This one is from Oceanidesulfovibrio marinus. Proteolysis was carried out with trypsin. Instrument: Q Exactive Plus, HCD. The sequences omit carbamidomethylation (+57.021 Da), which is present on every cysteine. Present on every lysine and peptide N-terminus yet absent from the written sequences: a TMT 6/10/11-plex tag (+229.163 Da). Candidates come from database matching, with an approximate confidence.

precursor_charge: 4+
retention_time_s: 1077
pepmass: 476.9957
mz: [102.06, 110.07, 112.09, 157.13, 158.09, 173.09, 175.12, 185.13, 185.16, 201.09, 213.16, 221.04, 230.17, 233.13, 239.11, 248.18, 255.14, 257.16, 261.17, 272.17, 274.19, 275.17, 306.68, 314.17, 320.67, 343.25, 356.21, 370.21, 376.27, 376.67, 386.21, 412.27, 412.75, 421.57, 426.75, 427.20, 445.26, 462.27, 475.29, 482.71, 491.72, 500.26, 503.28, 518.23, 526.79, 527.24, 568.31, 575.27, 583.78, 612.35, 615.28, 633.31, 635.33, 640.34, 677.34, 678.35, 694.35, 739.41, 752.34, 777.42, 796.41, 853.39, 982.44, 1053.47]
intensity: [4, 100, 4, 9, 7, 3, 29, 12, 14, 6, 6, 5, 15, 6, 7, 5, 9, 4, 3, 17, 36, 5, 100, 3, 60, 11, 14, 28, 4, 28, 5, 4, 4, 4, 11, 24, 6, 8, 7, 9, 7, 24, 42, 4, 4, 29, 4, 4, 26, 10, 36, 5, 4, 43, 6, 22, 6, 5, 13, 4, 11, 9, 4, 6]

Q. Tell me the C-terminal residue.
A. Arginine (R)

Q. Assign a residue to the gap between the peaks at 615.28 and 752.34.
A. The two peaks differ by 137.06; this matches histidine (H), residue mass 137.06.

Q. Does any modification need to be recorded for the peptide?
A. None.

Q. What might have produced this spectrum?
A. LCHVIAETHDNNPR
Confidence: 99%

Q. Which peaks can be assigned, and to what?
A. immonium E 102.06, immonium H 110.07, immonium R-NH3 112.09, int IA-CO 157.13, y1-NH3 158.09, int AE-CO 173.09, y1 175.12, int IA 185.13, int VI-CO 185.16, int AE 201.09, int VI 213.16, tag ion 230.17, int TH 239.11, y2-NH3 255.14, y2 272.17, int IAE 314.17, b3++ 320.67, b1 343.25, b4++ 370.21, y6++ 376.67, y3 386.21, b5++ 426.75, y7++ 427.20, b6++ 462.27, a2 475.29, y8-H2O++ 482.71, y8++ 491.72, y4 500.26, b2 503.28, y9-H2O++ 518.23, b7++ 526.79, y9++ 527.24, b8-H2O++ 568.31, y10++ 583.78, a3 612.35, y5 615.28, y11++ 633.31, b3 640.34, b10-H2O++ 694.35, b4 739.41, y6 752.34, y7 853.39, y8 982.44, y9 1053.47

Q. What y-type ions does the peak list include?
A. y1, y2, y3, y4, y5, y6, y7, y8, y9, y10 and y11.

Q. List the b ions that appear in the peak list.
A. b1, b2, b3, b4, b5, b6 and b7.

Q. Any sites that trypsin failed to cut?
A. None present.